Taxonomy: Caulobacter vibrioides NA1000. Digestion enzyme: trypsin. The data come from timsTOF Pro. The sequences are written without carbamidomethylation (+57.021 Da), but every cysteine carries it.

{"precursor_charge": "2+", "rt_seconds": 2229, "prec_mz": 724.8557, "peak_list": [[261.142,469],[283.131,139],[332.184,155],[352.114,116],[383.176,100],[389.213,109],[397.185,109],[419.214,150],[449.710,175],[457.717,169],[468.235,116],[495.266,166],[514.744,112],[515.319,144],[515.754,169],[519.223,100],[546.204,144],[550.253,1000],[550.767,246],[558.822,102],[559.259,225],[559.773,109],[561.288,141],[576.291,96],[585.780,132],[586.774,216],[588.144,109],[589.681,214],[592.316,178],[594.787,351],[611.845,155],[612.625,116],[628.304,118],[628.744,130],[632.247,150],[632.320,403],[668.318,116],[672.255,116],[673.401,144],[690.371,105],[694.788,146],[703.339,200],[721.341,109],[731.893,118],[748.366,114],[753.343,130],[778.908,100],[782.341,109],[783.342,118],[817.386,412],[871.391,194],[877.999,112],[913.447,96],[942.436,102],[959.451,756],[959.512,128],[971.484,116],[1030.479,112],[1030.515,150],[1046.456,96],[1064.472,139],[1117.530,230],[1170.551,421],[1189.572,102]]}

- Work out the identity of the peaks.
  261.14 = y2, 332.18 = y3, 389.21 = b3, 419.21 = y4, 561.29 = y6, 632.32 = y7, 703.34 = b6, 817.39 = b7, 871.39 = b8-17, 942.44 = b9-17, 959.45 = b9, 1030.48 = b10, 1117.53 = b11, 1170.55 = b12-18

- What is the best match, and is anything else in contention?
  LQFDQANAAASALE
Certainty: firm
Next best: -